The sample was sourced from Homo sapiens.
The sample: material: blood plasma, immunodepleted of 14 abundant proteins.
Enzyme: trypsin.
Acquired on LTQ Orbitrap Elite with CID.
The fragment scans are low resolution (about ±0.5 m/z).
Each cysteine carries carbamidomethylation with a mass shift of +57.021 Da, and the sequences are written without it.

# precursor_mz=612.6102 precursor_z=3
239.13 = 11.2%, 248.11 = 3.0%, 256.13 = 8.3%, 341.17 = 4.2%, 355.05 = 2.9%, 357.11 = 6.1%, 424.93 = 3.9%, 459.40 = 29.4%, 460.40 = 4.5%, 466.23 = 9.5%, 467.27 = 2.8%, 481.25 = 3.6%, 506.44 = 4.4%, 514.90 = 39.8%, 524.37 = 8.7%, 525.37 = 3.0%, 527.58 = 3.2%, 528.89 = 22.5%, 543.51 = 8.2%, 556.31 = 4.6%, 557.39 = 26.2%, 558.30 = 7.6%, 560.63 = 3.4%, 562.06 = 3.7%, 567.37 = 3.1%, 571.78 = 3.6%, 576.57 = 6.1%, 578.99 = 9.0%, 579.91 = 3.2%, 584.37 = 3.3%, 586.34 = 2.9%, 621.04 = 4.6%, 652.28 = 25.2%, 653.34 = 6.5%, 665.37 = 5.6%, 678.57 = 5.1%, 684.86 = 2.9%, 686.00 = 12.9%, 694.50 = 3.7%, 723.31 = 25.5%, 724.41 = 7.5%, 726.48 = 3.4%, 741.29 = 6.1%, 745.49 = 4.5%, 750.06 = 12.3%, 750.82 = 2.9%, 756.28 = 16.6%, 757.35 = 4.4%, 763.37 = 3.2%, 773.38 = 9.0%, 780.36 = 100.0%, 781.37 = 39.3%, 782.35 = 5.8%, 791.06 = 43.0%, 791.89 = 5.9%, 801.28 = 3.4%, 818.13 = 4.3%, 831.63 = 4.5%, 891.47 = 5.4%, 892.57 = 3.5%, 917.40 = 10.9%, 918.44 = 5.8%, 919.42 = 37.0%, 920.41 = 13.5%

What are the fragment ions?
466.23 -> y3 +QYR, 652.28 -> y5 +GE, 723.31 -> y6 +A, 780.36 -> y7 +G, 917.40 -> y8 +H, 459.40 -> y8²⁺, 791.06 -> y13²⁺, 256.13 -> b2 +VR, 481.25 -> b4 +PQ, 756.28 -> b6 +DC, 919.42 -> b7 +Y, 528.89 -> b8²⁺ +H, 557.39 -> b9²⁺ +G, 686.00 -> b12²⁺ +AGE, 750.06 -> b13²⁺ +Q, 239.13 -> b2-NH3, 467.27 -> y3 M+1, 653.34 -> y5 M+1, 724.41 -> y6 M+1, 757.35 -> b6 M+1, 781.37 -> y7 M+1, 918.44 -> y8 M+1, 920.41 -> b7 M+1

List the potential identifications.
VRPQDCYHGAGEQYR
P(correct): 90%

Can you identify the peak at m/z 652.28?
m/z 652.28: y5, the last 5 residues (GEQYR), charge 1+.

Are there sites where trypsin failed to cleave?
None present.